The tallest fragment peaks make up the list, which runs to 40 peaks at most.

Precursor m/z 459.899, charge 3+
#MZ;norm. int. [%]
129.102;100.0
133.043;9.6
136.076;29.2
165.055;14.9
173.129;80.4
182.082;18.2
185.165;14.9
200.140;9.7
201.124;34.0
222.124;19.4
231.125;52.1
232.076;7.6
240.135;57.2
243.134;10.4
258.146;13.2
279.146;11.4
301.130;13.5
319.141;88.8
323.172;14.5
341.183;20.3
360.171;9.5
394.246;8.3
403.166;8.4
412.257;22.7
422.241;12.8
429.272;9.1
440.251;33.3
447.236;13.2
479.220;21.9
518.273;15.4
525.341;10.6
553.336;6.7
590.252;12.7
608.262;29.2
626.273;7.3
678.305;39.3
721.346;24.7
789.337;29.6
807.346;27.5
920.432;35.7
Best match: EKTVIEC(cam)AKHY, 0.99
Cleavages seen: 8 of 10
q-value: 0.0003
Protein: Synaptonemal complex protein 4 (syp-4, Q9N5K3)
Taxon: Caenorhabditis elegans
Observed mass: 1376.675 Da
Interpreted peaks: 182.082 y1+; 319.141 y2+; 447.236 y3+; 518.273 y4+; 678.305 y5+; 807.346 y6+; 920.432 y7+; 258.146 b2+; 301.130 y2-H2O+; 789.337 y6-H2O+; 240.135 b2-H2O+; 341.183 b3-H2O+; 440.251 b4-H2O+; 553.336 b5-H2O+; 173.129 int. TV-CO; 200.140 int. AK; 201.124 int. TV; 232.076 int. C(cam)A; 243.134 int. IE; 360.171 int. C(cam)AK; 403.166 int. IEC(cam); 133.043 immonium C(cam); 136.076 immonium Y

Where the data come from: The sample comes from Caenorhabditis elegans. Experimental condition: strain: syp-4::ha(ie29); gfp::cosa-1(meIs8); genotype: HA-tagged SYP-4, GFP-tagged COSA-1; material: meiotic nuclei from germline; time: young adult (48 hours after L1); medium: peptone-enriched nematode growth medium with E. coli OP50; treatment: bait: anti-HA antibody (SYP-4::HA); extract: anti-HA immunoprecipitation, in-gel digestion. Digestion was done with chymotrypsin.